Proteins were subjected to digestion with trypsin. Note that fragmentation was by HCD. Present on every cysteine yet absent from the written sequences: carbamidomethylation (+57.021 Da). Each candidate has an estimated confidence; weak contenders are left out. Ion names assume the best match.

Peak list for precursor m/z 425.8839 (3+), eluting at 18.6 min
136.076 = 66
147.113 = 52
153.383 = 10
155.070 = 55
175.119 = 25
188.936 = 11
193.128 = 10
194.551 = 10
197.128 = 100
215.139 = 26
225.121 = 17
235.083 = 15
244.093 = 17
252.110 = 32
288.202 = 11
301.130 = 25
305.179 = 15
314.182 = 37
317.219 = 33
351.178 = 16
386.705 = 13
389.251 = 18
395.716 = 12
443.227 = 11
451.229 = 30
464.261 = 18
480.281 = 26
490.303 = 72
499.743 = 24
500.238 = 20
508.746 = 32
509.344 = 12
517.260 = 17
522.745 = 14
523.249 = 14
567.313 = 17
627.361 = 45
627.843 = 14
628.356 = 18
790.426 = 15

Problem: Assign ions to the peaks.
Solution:
490.303,y4
136.076,imm. Y
627.361,y5
314.182,y5^2
508.746,y8-NH3^2
451.229,y7-H2O^2
215.139,a2
175.119,y1
301.130,internal-YH
389.251,y3
225.121,b2-H2O
517.260,y8^2
244.093,internal-NE
305.179,y5-H2O^2
790.426,y6
386.705,y6-H2O^2
395.716,y6^2
288.202,y2

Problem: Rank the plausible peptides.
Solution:
1. ELNEYHTTIR [99%]

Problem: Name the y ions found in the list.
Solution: y1, y2, y3, y4, y5, y6 and y8.

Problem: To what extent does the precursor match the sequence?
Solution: theoretical_mz=425.8824; error=+3.4 ppm.